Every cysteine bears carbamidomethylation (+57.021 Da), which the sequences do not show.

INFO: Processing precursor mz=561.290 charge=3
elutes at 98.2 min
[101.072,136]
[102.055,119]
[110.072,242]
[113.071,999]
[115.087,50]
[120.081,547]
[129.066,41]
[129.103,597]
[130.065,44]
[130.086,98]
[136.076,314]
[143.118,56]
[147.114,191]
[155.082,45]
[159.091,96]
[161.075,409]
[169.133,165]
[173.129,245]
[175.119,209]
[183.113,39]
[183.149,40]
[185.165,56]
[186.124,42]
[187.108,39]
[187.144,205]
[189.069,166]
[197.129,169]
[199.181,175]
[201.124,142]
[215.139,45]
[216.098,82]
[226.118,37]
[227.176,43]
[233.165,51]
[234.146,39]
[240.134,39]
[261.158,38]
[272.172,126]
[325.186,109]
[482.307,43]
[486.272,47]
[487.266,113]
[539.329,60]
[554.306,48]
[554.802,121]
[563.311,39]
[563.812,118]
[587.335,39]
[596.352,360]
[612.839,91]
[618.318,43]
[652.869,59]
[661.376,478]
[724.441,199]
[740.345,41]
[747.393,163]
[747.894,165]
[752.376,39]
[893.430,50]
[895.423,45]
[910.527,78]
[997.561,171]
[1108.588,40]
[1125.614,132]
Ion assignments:
661.38	y12^2
161.08	a2
596.35	y6
175.12	y1
724.44	y7
997.56	y9
189.07	b2
747.89	y14^2 iso1
747.39	y14^2
101.07	Q immonium
1125.61	y10
272.17	y2
554.80	y10-NH3^2
325.19	int. PVQ
159.09	W immonium
612.84	y11^2
910.53	y8
539.33	y5
554.31	y10-H2O^2
1108.59	y10-NH3
563.31	y10^2
Shortlist:
- GMGDPVQSWKGPGLPR | 0.99
Modifications: none; Share of listed intensity explained: 37%; Backbone bonds with an ion: 11 of 15; Species: Homo sapiens; Neutral mass: 1680.848 Da; Residues whose order the peaks leave open: G1-M2, G3-D4, P12-L14

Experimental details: The sample originates from Homo sapiens. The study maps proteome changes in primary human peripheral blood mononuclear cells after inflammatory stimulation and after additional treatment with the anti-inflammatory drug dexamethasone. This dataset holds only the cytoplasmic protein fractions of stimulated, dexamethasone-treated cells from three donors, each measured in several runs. Sample details: material: peripheral blood mononuclear cells; treatment: inflammatory stimulation plus dexamethasone; extract: cytoplasmic proteins. Enzyme: trypsin. The fragments were produced by HCD.